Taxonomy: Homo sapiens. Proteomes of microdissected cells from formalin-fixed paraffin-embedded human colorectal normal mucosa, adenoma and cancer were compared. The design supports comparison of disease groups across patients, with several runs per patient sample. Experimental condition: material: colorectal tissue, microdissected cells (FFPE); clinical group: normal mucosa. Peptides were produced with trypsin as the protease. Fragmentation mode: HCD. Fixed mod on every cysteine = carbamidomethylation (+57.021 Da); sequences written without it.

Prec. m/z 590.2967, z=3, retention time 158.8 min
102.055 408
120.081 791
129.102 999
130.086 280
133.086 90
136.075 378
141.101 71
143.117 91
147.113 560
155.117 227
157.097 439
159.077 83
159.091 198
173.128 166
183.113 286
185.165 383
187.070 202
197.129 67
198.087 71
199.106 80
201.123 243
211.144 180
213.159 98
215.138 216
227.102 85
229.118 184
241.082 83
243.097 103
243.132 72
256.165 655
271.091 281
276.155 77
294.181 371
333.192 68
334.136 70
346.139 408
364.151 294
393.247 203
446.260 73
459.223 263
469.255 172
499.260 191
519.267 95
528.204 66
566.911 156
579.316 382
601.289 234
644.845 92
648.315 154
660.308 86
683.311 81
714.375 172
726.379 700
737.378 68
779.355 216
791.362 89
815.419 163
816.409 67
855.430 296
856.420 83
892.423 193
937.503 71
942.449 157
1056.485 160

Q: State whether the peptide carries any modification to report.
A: Modifications to report: none.

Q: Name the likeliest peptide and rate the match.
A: GVVIGTGENSEFGEVFK (near certain, 99%)

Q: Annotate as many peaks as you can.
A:
| m/z | ion |
|---|---|
| 102.055 | imm. E |
| 120.081 | imm. F |
| 129.102 | a2 |
| 130.086 | y1-NH3 |
| 147.113 | y1 |
| 157.097 | b2 |
| 159.077 | int GT |
| 185.165 | int VI-CO |
| 187.070 | int GE |
| 197.129 | y3^2 |
| 201.123 | int EV-CO |
| 213.159 | int VI |
| 229.118 | int EV |
| 256.165 | b3 |
| 294.181 | y2 |
| 346.139 | int SEF-H2O |
| 364.151 | int SEF |
| 393.247 | y3 |
| 579.316 | y5 |
| 726.379 | y6 |
| 855.430 | y7 |
| 856.420 | y16^2 |
| 942.449 | y8 |
| 1056.485 | y9 |

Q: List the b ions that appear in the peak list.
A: b2 and b3.

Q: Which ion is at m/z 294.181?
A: It is y2 at m/z 294.181: the last 2 residues (FK), charge 1+.

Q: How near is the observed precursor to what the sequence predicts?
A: Calculated m/z: 590.2966; error: +0.2 ppm.

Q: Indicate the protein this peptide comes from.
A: Calcium-transporting ATPase type 2C member 1 (ATP2C1, P98194), residues 230 to 246.